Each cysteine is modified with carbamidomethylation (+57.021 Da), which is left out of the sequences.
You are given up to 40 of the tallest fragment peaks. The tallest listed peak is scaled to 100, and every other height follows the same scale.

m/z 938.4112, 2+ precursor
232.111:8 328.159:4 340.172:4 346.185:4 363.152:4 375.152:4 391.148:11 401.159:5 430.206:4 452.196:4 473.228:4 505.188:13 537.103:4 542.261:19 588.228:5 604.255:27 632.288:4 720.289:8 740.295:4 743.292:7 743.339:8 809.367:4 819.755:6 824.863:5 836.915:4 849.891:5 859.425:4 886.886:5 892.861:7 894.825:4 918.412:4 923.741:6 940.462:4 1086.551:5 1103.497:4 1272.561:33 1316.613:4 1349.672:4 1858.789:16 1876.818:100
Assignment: CVMNVPSLCGTDHTER [90%]
Modifications: only the fixed ones; Elemental formula: C74H122N24O27S3; Calculated mass: 1874.8073 Da; Protein match: Protein kinase C beta type (Prkcb, P68404); Residues: 143-158; Protein's organism: Mus musculus; Order not fixed by the main ion series: C1-M3, P6-D12, H13-R16
Fragment matches:
232.111 8 a2
328.159 4 ?
340.172 4 ?
346.185 4 ?
363.152 4 a3
375.152 4 ?
391.148 11 b3
401.159 5 ?
430.206 4 ?
452.196 4 ?
473.228 4 ?
505.188 13 b4
537.103 4 ?
542.261 19 y4
588.228 5 ?
604.255 27 b5
632.288 4 ?
720.289 8 ?
740.295 4 ?
743.292 7 ?
743.339 8 y13^2
809.367 4 ?
819.755 6 ?
824.863 5 ?
836.915 4 ?
849.891 5 ?
859.425 4 ?
886.886 5 ?
892.861 7 ?
894.825 4 ?
918.412 4 ?
923.741 6 ?
940.462 4 ?
1086.551 5 ?
1103.497 4 ?
1272.561 33 y11
1316.613 4 ?
1349.672 4 ?
1858.789 16 ?
1876.818 100 ?

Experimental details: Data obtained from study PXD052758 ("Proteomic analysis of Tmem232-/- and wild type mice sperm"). The specimen is from Mus musculus. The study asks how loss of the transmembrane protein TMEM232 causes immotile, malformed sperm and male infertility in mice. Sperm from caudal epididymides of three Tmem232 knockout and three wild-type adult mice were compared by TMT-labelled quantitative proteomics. Sample details: material: sperm from caudal epididymis; time: 8 weeks old; multiplexed genotypes: Tmem232 knockout and wild type. Digestion was done with trypsin. The instrument was timsTOF Pro. Multiply charged fragments may be listed at their singly charged m/z, since the data were charge-deconvoluted.